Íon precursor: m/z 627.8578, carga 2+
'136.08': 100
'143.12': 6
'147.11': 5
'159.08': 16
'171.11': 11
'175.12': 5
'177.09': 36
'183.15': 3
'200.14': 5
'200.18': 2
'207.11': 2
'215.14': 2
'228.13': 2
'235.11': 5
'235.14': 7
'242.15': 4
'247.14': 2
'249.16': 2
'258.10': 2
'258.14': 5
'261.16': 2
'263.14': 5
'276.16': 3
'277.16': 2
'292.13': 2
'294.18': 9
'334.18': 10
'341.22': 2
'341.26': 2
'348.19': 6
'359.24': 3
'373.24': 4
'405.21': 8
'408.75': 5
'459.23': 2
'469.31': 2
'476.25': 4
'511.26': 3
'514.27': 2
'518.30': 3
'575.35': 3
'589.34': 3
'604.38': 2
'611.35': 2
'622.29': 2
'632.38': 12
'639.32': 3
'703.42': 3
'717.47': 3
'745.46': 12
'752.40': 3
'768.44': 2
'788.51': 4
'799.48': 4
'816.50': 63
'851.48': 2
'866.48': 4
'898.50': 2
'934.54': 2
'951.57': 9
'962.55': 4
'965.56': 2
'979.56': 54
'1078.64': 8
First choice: KVIQYLAYVAS
Certainty: firm, 99%
Chemical formula: C60H95N13O16
Calculated monoisotopic mass: 1253.7020 Da
Bonds covered: 6 of 10
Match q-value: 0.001
Organism: Homo sapiens
Neutral mass: 1253.701 Da
Order taken from the database: K1-Q4, A10-S11
Ion assignments:
'136.08': 100 <imm Y>
'143.12': 6 <internal VA-CO>
'147.11': 5 <unknown>
'159.08': 16 <y2-H2O>
'171.11': 11 <internal VA>
'175.12': 5 <unknown>
'177.09': 36 <y2>
'183.15': 3 <unknown>
'200.14': 5 <unknown>
'200.18': 2 <a2>
'207.11': 2 <internal AY-CO>
'215.14': 2 <unknown>
'228.13': 2 <unknown>
'235.11': 5 <internal AY>
'235.14': 7 <internal YV-CO>
'242.15': 4 <internal IQ>
'247.14': 2 <unknown>
'249.16': 2 <internal YL-CO>
'258.10': 2 <unknown>
'258.14': 5 <y3-H2O>
'261.16': 2 <unknown>
'263.14': 5 <internal YV>
'276.16': 3 <y3>
'277.16': 2 <internal YL>
'292.13': 2 <internal QY>
'294.18': 9 <unknown>
'334.18': 10 <internal AYV>
'341.22': 2 <internal VIQ>
'341.26': 2 <unknown>
'348.19': 6 <internal YLA>
'359.24': 3 <unknown>
'373.24': 4 <b6++>
'405.21': 8 <internal IQY>
'408.75': 5 <b7++>
'459.23': 2 <unknown>
'469.31': 2 <b4>
'476.25': 4 <internal QYLA>
'511.26': 3 <internal YLAY>
'514.27': 2 <unknown>
'518.30': 3 <internal IQYL>
'575.35': 3 <unknown>
'589.34': 3 <unknown>
'604.38': 2 <a5>
'611.35': 2 <unknown>
'622.29': 2 <unknown>
'632.38': 12 <b5>
'639.32': 3 <unknown>
'703.42': 3 <unknown>
'717.47': 3 <a6>
'745.46': 12 <b6>
'752.40': 3 <unknown>
'768.44': 2 <unknown>
'788.51': 4 <a7>
'799.48': 4 <unknown>
'816.50': 63 <b7>
'851.48': 2 <unknown>
'866.48': 4 <unknown>
'898.50': 2 <unknown>
'934.54': 2 <unknown>
'951.57': 9 <a8>
'962.55': 4 <unknown>
'965.56': 2 <unknown>
'979.56': 54 <b8>
'1078.64': 8 <b9>

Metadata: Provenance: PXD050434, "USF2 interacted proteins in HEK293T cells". The material is from Homo sapiens. Recorded for this sample: strain: HEK293T; material: cells; genotype: overexpression of GFP-USF2; treatment: GFP-Trap pull-down (bait GFP-USF2); extract: GFP-Trap eluate. Proteins were digested with trypsin. Fragment spectra were generated by HCD and measured on Orbitrap Exploris 240.